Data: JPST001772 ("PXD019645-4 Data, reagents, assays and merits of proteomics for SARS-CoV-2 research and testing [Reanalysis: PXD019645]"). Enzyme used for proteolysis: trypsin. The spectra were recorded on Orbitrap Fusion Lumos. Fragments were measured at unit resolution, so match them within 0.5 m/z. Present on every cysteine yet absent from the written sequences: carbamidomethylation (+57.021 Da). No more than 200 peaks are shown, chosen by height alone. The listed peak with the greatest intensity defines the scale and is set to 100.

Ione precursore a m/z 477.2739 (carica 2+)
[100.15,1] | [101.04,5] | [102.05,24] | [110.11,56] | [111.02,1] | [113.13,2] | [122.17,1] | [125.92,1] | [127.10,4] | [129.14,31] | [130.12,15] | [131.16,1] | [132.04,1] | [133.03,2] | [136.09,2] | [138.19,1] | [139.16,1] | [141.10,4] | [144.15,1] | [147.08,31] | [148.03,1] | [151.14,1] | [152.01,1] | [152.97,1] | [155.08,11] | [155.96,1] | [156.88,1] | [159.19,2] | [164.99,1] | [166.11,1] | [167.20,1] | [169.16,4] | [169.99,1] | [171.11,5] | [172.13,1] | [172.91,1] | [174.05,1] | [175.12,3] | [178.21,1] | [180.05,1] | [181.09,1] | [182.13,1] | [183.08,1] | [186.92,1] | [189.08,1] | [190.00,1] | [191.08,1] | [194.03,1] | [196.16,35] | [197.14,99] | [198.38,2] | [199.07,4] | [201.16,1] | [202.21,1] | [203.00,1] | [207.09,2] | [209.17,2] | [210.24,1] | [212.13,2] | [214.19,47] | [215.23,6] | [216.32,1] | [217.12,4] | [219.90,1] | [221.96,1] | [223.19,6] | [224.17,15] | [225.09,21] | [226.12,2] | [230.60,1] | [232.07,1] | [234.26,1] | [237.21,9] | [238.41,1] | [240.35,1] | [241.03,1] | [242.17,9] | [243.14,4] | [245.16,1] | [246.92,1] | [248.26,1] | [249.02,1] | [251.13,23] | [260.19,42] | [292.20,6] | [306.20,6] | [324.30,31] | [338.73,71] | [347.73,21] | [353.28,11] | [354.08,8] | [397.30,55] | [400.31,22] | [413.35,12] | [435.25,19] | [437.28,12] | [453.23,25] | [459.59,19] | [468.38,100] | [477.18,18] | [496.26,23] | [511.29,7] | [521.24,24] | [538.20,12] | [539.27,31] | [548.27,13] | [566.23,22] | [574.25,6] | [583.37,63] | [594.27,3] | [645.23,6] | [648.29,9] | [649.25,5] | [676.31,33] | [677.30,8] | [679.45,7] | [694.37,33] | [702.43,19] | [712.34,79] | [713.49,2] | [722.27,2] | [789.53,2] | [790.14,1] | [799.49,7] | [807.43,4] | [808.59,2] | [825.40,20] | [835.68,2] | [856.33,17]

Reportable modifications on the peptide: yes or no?
No reportable modification.

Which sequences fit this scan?
- QLESVHLK | almost certain, 99%

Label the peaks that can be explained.
  147.08 y1+
  260.19 y2+
  397.30 y3+
  496.26 y4+
  583.37 y5+
  292.20 y5++
  712.34 y6+
  825.40 y7+
  413.35 y7++
  242.17 b2+
  694.37 b6+
  129.14 y1-H2O+
  224.17 b2-H2O+
  225.09 b2-NH3+
  353.28 b3-H2O+
  539.27 b5-H2O+
  676.31 b6-H2O+
  789.53 b7-H2O+
  101.04 a1+
  214.19 a2+
  347.73 b6++ or y6-H2O++
  468.38 prec-H2O++
  110.11 imm H
  713.49 y6+ isotope

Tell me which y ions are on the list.
y1, y2, y3, y4, y5, y6 and y7.